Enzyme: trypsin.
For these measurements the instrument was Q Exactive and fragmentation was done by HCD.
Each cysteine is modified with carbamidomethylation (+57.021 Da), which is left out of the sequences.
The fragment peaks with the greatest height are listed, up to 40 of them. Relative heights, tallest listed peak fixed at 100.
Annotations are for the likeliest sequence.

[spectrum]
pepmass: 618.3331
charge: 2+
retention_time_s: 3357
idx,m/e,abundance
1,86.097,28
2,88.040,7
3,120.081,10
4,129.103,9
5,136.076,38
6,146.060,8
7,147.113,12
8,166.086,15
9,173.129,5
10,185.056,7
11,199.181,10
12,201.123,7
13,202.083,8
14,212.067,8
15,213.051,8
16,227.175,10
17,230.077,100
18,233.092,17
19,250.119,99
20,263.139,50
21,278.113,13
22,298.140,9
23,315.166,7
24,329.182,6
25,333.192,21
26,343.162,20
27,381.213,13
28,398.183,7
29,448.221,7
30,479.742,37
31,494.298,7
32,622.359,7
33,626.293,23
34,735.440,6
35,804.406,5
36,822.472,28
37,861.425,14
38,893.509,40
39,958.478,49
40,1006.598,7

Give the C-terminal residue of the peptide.
Lysine [K].

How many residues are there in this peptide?
Residues: 11.

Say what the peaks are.
imm(L/I) at 86.097 | a1 at 88.040 | imm(F) at 120.081 | y1-18 at 129.103 | y1 at 147.113 | internal SI-28 at 173.129 | internal SI at 201.123 | a2 at 202.083 | b2-18 at 212.067 | b2-17 at 213.051 | b2 at 230.077 | a3 at 315.166 | internal SIQ at 329.182 | b3 at 343.162 | y3 at 381.213 | y4 at 494.298 | y5 at 622.359 | y6 at 735.440 | y7 at 822.472 | y8 at 893.509 | y9 at 1006.598

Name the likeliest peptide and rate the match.
1. DNIASIQISFK	0.99
Looks chimeric with: NYPGGWLDWK (2+), giving b2 at 278.113 | y2 at 333.192 | y3 at 448.221 | y6 at 804.406 | y7 at 861.425 | y8 at 958.478